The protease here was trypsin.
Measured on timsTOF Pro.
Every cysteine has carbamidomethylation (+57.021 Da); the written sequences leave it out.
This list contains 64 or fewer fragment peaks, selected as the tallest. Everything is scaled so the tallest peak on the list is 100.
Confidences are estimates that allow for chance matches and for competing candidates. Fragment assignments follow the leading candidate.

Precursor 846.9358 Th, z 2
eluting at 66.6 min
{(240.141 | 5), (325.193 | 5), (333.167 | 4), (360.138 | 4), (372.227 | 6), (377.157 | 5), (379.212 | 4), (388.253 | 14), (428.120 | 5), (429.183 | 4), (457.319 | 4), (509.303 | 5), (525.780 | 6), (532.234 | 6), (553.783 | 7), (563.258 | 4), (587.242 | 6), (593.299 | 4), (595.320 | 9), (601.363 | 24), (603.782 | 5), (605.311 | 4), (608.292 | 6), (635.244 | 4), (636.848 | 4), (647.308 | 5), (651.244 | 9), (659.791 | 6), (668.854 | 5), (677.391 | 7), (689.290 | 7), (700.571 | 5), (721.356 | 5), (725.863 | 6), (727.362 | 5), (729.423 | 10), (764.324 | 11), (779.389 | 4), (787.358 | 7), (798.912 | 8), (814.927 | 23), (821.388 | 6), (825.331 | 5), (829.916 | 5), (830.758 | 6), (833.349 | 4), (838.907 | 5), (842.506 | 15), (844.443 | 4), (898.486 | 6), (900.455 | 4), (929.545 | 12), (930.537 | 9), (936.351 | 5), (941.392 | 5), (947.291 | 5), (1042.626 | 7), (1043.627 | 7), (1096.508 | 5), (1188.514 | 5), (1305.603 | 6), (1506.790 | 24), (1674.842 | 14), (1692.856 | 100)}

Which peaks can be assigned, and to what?
388.253 y3 | 587.242 b6-CH4SO | 601.363 y5 | 636.848 y11-CH4SO 2+ | 651.244 b6 | 668.854 y11 2+ | 729.423 y6 | 764.324 b7 | 787.358 b8-CH4SO | 814.927 p-CH4SO 2+ | 833.349 b8-H2O | 842.506 y7 | 929.545 y8 | 1042.626 y9 | 1043.627 y9 13C | 1188.514 b11-H2O | 1305.603 b12 | 1506.790 y13 | 1692.856 p

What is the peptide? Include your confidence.
  GELGM[Oxidation]M[Oxidation]LSLQNVIQK, 0.99

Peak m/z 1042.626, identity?
The ion y9 accounts for m/z 1042.626: the last 9 residues (LSLQNVIQK), charge 1+.

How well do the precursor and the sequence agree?
Taking 846.9366 as the calculated m/z, the error equals -0.9 ppm.

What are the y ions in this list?
y3, y5, y6, y7, y8, y9, y11 and y13.